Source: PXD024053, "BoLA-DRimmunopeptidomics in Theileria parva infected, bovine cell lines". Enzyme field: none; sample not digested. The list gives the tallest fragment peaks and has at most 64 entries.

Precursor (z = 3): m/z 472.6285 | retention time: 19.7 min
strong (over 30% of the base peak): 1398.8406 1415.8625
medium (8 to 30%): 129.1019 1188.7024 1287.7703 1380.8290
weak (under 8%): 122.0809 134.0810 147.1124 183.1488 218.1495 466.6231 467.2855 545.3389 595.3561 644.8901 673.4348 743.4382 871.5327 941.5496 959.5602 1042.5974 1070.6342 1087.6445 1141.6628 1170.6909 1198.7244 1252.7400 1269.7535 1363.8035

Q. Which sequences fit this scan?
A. KVTKSAQKAQKAK (0.99)

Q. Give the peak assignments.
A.
y1-H2O+ 129.1019
y1+ 147.1124
y2+ 218.1495
parent-H2O+++ 466.6231
y5+ 545.3389
y6+ 673.4348
b7+ 743.4382
b8+ 871.5327
y9-H2O+ 941.5496
y9+ 959.5602
b10+ 1070.6342
y11-H2O+ 1170.6909
y11+ 1188.7024
b11+ 1198.7244
b12-NH3+ 1252.7400
b12+ 1269.7535
y12+ 1287.7703
parent+ 1415.8625

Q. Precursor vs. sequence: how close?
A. +1.2 ppm, based on a calculated m/z of 472.6279.

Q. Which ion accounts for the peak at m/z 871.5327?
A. The ion observed at m/z 871.5327 is b8+. It represents the first 8 residues (KVTKSAQK), charge 1+.

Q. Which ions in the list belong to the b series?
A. b7, b8, b10, b11 and b12.

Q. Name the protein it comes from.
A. Elongation factor 1-alpha 1 (EEF1A1, P68103), residues 450 to 462 (shared; other genes: 3).